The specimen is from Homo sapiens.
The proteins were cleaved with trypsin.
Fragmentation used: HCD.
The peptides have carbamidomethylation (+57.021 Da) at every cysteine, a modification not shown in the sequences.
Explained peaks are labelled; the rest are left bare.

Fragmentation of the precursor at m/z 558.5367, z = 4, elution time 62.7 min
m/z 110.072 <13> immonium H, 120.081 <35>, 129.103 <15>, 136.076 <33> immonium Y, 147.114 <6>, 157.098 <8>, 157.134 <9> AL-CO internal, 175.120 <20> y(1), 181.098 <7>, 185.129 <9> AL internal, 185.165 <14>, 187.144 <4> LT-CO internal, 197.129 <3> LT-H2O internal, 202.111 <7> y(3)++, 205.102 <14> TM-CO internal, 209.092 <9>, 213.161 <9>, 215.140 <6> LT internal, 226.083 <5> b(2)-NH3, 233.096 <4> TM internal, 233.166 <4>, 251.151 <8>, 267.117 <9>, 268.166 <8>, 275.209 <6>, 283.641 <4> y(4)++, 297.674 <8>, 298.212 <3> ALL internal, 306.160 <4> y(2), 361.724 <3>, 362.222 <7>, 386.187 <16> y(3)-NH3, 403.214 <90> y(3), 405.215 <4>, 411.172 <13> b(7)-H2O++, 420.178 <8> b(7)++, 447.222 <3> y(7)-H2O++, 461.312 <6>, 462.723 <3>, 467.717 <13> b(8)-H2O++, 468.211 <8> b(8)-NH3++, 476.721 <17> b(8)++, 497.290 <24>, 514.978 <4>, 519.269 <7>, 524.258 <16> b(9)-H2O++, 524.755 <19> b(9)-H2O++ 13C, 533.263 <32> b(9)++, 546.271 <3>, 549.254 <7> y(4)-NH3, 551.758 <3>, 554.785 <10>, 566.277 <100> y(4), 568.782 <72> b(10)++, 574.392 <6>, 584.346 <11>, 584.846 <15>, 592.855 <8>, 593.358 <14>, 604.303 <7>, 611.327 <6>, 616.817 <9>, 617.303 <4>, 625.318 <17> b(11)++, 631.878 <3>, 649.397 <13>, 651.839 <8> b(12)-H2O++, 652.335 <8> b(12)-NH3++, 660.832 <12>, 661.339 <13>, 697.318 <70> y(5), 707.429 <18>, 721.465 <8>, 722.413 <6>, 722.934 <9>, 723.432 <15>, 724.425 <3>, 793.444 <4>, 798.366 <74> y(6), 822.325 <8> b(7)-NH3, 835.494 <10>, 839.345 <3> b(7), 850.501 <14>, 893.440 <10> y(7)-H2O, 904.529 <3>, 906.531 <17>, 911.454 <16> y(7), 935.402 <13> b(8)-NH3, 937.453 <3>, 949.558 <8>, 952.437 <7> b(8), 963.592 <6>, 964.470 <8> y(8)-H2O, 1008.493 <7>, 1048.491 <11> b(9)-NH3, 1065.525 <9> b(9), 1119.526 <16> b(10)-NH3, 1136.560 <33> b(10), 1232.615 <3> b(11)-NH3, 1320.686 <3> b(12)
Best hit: QNEQMHALLAIALTMYPMR
Reliability: 99%
Elemental formula: C97H159N27O27S3 | Monoisotopic mass: 2230.1061 Da | Protein's organism: Homo sapiens | Neutral mass: 2230.118 Da